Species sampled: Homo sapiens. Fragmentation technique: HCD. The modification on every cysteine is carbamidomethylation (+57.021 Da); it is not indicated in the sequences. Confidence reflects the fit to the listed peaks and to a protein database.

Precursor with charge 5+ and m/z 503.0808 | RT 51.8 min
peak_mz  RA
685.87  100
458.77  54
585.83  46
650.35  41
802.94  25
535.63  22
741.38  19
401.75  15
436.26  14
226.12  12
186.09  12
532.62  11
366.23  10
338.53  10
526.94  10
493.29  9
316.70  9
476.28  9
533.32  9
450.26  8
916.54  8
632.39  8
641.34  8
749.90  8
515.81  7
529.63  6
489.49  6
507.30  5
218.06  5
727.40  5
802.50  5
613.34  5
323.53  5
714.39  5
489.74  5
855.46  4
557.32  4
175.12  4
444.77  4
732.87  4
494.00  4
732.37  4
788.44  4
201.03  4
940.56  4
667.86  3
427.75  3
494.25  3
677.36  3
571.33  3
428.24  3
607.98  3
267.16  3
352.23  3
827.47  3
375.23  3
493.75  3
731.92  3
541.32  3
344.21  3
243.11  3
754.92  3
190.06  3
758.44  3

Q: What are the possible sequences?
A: KPVAHVVANPQAEGQLQWLNRR
Certainty: almost certain

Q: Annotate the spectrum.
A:
m/z 685.87: y11++
m/z 458.77: b9++
m/z 585.83: y9++
m/z 650.35: y10++
m/z 741.38: y12-NH3++
m/z 401.75: b8++
m/z 226.12: internal-PQ
m/z 186.09: internal-AN
m/z 532.62: y13+++
m/z 366.23: b7++
m/z 338.53: b10+++
m/z 493.29: y7++
m/z 316.70: b6++
m/z 533.32: b5
m/z 450.26: b9-NH3++
m/z 916.54: b9
m/z 632.39: b6
m/z 641.34: y10-H2O++
m/z 749.90: y12++
m/z 507.30: b10++
m/z 727.40: y5-NH3
m/z 802.50: b8
m/z 557.32: y8++
m/z 175.12: y1
m/z 677.36: y11-NH3++
m/z 571.33: b11++
m/z 428.24: y3-NH3
m/z 267.16: b5++
m/z 541.32: y4-NH3